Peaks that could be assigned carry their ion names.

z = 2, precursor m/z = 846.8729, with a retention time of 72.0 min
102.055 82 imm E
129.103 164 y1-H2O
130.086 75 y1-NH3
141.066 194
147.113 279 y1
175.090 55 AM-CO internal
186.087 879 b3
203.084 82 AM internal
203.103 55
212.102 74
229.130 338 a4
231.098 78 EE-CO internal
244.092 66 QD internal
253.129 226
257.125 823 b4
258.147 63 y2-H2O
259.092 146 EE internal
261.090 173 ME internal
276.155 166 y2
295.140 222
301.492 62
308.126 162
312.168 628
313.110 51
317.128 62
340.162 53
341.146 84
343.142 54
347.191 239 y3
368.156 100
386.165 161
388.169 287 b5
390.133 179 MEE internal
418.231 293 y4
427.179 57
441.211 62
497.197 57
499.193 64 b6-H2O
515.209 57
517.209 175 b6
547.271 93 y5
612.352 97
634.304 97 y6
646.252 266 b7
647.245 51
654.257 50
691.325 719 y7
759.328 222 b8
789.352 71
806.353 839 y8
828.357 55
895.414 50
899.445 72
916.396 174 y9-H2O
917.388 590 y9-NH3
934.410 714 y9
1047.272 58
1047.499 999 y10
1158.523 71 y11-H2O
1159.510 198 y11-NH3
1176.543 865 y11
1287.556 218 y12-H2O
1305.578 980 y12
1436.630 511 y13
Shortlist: {"GGAAMEELQDGSEAAEK": "high"}
Modified residues: none
Formula: C67H109N19O30S
Calculated mass: 1691.7308 Da
Cleavages seen: 14 of 16
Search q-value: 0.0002
Protein's organism: Gallus gallus
Precursor neutral mass: 1691.731 Da
Residues whose order the peaks leave open: G1-A3

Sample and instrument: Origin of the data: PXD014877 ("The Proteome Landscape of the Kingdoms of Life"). The peptides come from proteins digested with trypsin. Acquired on Q Exactive with HCD.